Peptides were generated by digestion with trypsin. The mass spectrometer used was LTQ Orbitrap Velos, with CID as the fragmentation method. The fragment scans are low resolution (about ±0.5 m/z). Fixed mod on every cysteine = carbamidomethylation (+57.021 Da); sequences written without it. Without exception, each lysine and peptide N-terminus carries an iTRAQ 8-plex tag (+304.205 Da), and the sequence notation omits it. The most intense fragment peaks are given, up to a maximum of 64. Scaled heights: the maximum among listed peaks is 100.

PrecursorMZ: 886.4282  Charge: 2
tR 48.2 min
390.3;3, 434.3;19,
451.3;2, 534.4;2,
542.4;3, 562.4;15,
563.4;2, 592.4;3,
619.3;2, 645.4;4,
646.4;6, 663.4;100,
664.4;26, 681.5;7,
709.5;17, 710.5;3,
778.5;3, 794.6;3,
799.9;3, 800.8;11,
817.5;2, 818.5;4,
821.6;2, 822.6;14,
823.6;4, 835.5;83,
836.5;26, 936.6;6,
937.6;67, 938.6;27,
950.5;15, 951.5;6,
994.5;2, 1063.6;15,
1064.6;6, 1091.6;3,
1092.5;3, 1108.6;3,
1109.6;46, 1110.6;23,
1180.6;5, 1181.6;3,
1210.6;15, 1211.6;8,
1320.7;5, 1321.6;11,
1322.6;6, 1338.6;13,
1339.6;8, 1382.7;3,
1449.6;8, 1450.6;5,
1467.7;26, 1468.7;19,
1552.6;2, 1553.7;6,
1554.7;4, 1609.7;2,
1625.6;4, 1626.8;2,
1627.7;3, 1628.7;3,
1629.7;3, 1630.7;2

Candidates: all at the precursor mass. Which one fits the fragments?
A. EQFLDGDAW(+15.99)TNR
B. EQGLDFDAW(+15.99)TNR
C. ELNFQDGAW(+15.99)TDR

A (EQFLDGDAW(+15.99)TNR).

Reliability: highly likely, 85%
Peaks accounted for: 390.3 -> y3 | 434.3 -> b1 | 534.4 -> a2 | 562.4 -> b2 | 563.4 -> b2 13C | 592.4 -> y4 | 645.4 -> y5-18 | 646.4 -> y5-17 | 663.4 -> y5 | 664.4 -> y5 13C | 681.5 -> a3 | 709.5 -> b3 | 710.5 -> b3 13C | 778.5 -> y6 | 794.6 -> a4 | 817.5 -> y7-18 | 818.5 -> y7-17 | 822.6 -> b4 | 823.6 -> b4 13C | 835.5 -> y7 | 836.5 -> y7 13C | 937.6 -> b5 | 938.6 -> b5 13C | 950.5 -> y8 | 951.5 -> y8 13C | 994.5 -> b6 | 1063.6 -> y9 | 1064.6 -> y9 13C | 1091.6 -> b7-18 | 1109.6 -> b7 | 1110.6 -> b7 13C | 1180.6 -> b8 | 1181.6 -> b8 13C | 1210.6 -> y10 | 1211.6 -> y10 13C | 1320.7 -> y11-18 | 1321.6 -> y11-17 | 1322.6 -> y11-17 13C | 1338.6 -> y11 | 1339.6 -> y11 13C | 1382.7 -> b9